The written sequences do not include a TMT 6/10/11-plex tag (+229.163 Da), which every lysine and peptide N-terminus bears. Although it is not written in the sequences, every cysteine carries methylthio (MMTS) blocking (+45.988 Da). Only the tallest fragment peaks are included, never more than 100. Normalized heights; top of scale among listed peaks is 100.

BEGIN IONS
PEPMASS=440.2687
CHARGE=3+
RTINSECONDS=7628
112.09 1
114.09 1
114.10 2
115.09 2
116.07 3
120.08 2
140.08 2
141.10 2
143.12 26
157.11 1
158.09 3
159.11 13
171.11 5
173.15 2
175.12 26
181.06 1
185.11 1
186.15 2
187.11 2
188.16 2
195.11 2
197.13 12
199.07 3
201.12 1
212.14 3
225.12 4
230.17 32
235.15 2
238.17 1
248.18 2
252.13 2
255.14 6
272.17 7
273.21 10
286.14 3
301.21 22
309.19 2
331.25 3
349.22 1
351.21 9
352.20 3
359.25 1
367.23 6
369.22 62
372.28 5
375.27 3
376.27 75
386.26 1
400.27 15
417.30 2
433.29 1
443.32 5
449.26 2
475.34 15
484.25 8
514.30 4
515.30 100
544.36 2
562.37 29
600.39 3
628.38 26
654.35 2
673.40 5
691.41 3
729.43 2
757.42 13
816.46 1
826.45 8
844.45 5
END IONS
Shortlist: {"AVDLESVK": 0.99}
Elemental formula: C53[13C]8H105N11[15N]2O18 | Error: -5.1 ppm | Intensity explained: 62% | Organism: Rattus norvegicus
Ion assignments:
mz,ion
376.27,y1
475.34,y2
238.17,y2 2+
562.37,y3
691.41,y4
301.21,b1
400.27,b2
515.30,b3
628.38,b4
757.42,b5
844.45,b6
359.25,y1-NH3
544.36,y3-H2O
673.40,y4-H2O
826.45,b6-H2O
273.21,a1
372.28,a2
600.39,a4
729.43,a5
816.46,a6
159.11,internal SV-CO
187.11,internal SV
230.17,intact tag

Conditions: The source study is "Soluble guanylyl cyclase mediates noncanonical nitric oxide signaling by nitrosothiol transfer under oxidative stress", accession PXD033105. Species listed for the study: Mus musculus and Rattus norvegicus. The peptides come from proteins digested with trypsin. The data come from Q Exactive HF.